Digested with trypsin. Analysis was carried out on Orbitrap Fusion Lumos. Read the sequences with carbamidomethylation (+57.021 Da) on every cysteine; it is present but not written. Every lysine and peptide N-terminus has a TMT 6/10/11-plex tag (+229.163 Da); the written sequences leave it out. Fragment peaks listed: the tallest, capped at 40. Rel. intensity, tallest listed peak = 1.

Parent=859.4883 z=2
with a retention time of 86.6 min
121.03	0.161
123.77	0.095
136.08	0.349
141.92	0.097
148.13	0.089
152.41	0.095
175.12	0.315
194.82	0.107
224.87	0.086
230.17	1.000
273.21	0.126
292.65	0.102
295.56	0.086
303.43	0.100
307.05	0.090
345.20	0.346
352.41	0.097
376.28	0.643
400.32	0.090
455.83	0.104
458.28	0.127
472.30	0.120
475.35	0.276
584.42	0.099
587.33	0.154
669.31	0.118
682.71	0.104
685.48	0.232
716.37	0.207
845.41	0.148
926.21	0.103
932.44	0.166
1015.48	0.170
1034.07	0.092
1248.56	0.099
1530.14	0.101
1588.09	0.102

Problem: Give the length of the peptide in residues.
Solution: 11 residues long.

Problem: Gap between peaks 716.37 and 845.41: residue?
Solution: Between the peaks lies a gap of 129.04, matching glutamate (E), for which the residue mass is 129.04.

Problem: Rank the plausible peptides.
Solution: DLEEESTPIVK (confidence 0.99)

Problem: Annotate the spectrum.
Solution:
230.17 → tag ion
345.20 → b1
376.28 → y1
458.28 → b2
475.35 → y2
587.33 → b3
685.48 → y4
716.37 → b4
845.41 → b5
932.44 → b6
1015.48 → b7-H2O

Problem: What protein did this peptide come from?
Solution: Endoplasmic reticulum transmembrane helix translocase (Atp13a1, Q9EPE9), residues 936 to 946; number of other genes with the same peptide: 1.

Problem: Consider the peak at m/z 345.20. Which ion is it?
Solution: The ion b1 accounts for m/z 345.20: the first residue (D), charge 1+.

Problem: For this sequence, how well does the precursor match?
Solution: Error in ppm: +4.0 (calculated m/z 859.4848).

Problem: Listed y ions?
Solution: y1, y2 and y4.